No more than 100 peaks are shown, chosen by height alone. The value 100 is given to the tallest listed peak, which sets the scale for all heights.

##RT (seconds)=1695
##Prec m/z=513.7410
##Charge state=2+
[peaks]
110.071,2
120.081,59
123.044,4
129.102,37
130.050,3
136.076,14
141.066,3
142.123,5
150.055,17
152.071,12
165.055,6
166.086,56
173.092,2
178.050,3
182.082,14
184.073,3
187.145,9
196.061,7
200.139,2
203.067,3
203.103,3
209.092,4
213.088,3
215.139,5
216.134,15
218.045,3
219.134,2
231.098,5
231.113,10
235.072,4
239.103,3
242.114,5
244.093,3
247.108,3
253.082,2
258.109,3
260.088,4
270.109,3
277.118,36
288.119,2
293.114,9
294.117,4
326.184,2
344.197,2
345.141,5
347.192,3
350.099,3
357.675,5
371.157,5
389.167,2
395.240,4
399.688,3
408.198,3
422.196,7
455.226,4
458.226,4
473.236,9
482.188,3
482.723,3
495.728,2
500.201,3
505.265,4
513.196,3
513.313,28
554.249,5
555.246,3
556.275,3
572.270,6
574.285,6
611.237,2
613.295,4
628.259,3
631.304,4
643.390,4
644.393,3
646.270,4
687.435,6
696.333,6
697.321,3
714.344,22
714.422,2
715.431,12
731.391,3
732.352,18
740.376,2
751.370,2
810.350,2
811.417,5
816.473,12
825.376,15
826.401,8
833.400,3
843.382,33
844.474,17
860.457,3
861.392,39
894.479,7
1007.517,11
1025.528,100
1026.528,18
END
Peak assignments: 166.086 (y1 +F) | 554.249 (y5) | 216.134 (b2 +SK) | 344.197 (b3 +Q) | 473.236 (b4 +E) | 574.285 (b5 +T) | 631.304 (b6 +G) | 732.352 (b7 +T) | 861.392 (b8 +E) | 277.118 (y2-18) | 326.184 (b3-18) | 455.226 (b4-18) | 556.275 (b5-18) | 613.295 (b6-18) | 714.344 (b7-18) | 357.675 (b7-18^2) | 843.382 (b8-18) | 422.196 (b8-18^2) | 833.400 (a8) | 270.109 (internal-ETG-18) | 288.119 (internal-ETG) | 389.167 (internal-ETGT) | 120.081 (Imm-F)
Proposed peptides:
* SKQETGTEF, probability 99%
Mods: none
Chemical formula: C43H67N11O18
Calculated monoisotopic mass: 1025.4666 Da
Explained intensity: 38%
Bonds covered: 7 of 8
From protein: IQ calmodulin-binding motif-containing protein 1 (IQCB1, Q15051)
Protein's organism: Homo sapiens

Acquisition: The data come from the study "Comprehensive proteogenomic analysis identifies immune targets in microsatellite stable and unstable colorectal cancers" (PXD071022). Species sampled: Homo sapiens. No digest: the peptides were measured without adding a protease. The spectra were recorded on Orbitrap Ascend.